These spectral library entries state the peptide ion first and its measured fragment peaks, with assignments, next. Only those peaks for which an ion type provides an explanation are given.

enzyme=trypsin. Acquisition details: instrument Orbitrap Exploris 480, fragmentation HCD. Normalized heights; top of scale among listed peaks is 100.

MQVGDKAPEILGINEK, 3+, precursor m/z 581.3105
102.055 9% = imm E; 104.053 100% = imm M; 129.102 78% = y1-H2O+; 130.086 12% = y1-NH3+; 147.113 31% = y1+; 243.079 20% = b2-NH3+; 260.106 69% = b2+; 284.196 34% = ILG internal
285.156 8% = QVG internal; 340.189 9% = PEI internal; 359.175 9% = b3+; 372.186 19% = y3-H2O+; 390.197 15% = y3+; 400.220 13% = VGDK internal; 506.787 13% = y9++; 560.304 60% = y5+
606.348 8% = y11++; 673.390 45% = y6+; 692.378 24% = y13++; 730.359 12% = b7+; 741.911 50% = y14++; 786.471 19% = y7+; 797.431 23% = y15-NH3++; 915.512 10% = y8+
956.456 17% = b9+; 1012.568 79% = y9+; 1069.540 10% = b10+; 1083.604 19% = y10+
Match confidence: 99%

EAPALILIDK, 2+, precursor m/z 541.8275
102.055 6% = a1+; 129.102 41% = y1-H2O+; 130.086 10% = y1-NH3+; 147.113 28% = y1+; 173.092 24% = a2+; 183.076 9% = b2-H2O+; 201.087 9% = b2+; 240.134 13% = APA internal
262.140 15% = y2+; 280.129 12% = b3-H2O+; 282.181 30% = PAL internal; 340.260 3% = LIL internal; 351.166 15% = b4-H2O+; 375.225 11% = y3+; 395.265 17% = PALI internal; 441.786 100% = y8++
464.248 6% = b5-H2O+; 488.308 22% = y4+; 508.350 11% = PALIL internal; 601.392 25% = y5+; 621.435 3% = PALILI internal; 714.481 34% = y6+; 785.512 31% = y7+; 882.566 28% = y8+
Match confidence: 99%

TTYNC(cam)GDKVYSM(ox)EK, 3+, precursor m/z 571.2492
102.055 4% = imm E; 129.102 67% = y1-H2O+; 130.086 63% = y1-NH3+; 133.043 4% = imm C(cam); 136.076 42% = imm Y; 147.113 18% = y1+; 175.107 63% = a2+; 185.092 9% = b2-H2O+
203.103 35% = b2+; 237.123 13% = TY-CO internal; 258.144 5% = y2-H2O+; 265.117 4% = TY internal; 278.113 9% = YN internal; 348.155 3% = b3-H2O+; 423.187 3% = y3+; 446.221 3% = y4-CH4SO+
510.222 14% = y4+; 536.751 4% = y9++; 565.247 4% = prec-H2O+++; 584.769 7% = y10-CH4SO++; 609.289 8% = y5-CH4SO+; 616.768 23% = y10++; 641.792 14% = y11-CH4SO++; 665.280 9% = y11-NH3++
673.285 25% = y5+; 673.789 43% = y11++; 708.356 5% = y6-CH4SO+; 723.322 35% = y12-CH4SO++; 746.310 5% = y12-H2O++; 746.815 8% = y12-NH3++; 755.321 100% = y12++; 772.353 12% = y6+
773.846 11% = y13-CH4SO++; 796.834 4% = y13-H2O++; 805.845 26% = y13++; 900.444 5% = y7+; 1008.502 4% = y9-CH4SO+; 1072.500 9% = y9+; 1232.528 6% = y10+
Match confidence: 99%